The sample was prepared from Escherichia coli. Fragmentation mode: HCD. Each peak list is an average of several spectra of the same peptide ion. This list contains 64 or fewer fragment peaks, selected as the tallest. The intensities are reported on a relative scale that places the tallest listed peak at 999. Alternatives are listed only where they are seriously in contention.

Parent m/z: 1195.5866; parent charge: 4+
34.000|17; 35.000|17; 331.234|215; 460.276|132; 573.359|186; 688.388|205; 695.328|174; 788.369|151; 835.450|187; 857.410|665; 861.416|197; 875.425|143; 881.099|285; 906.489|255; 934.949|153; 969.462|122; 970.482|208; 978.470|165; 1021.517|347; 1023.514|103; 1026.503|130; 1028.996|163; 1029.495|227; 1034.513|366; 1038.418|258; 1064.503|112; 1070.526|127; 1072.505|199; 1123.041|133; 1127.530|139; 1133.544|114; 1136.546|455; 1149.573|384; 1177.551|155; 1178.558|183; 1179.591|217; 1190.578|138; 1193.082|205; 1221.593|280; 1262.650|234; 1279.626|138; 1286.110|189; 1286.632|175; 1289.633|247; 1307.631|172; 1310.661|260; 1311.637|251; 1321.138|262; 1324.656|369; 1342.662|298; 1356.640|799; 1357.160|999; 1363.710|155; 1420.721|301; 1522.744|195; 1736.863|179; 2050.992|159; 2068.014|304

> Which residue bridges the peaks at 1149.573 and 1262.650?
The gap amounts to 113.077; the matching residue is leucine or isoleucine (L/I) at residue mass 113.084.

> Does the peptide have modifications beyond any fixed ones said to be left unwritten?
Yes, it carries oxidation on M1.

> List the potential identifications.
  M(+15.99)VEERDFDAIRPVFFSTSQLGQAAPSFGGTTGTLQDAFDLEALK: near certain

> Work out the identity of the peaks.
331.234 -> y3; 460.276 -> y4; 573.359 -> y5; 688.388 -> y6; 835.450 -> y7; 857.410 -> b22^3; 861.416 -> b14^2; 881.099 -> b23^3; 906.489 -> y8; 934.949 -> b15^2; 969.462 -> b16-18^2; 978.470 -> b16^2; 1021.517 -> y9; 1028.996 -> b17^2; 1029.495 -> b17^2 iso1; 1034.513 -> y20^2; 1038.418 -> b8; 1072.505 -> b18^2; 1127.530 -> b19-18^2; 1136.546 -> b19^2; 1149.573 -> y10; 1179.591 -> p-64^4; 1193.082 -> b20^2; 1221.593 -> b21^2; 1262.650 -> y11; 1321.138 -> b23^2; 1356.640 -> b24^2; 1357.160 -> b24^2 iso1; 1363.710 -> y12; 1420.721 -> y13; 1736.863 -> y17; 2050.992 -> y20-17; 2068.014 -> y20

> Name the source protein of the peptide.
Aspartate-semialdehyde dehydrogenase (asd, P0A9Q9), residues 21 to 64.

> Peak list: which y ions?
y3, y4, y5, y6, y7, y8, y9, y10, y11, y12, y13, y17 and y20.

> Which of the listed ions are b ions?
b8, b14, b15, b16, b17, b18, b19, b20, b21, b22, b23 and b24.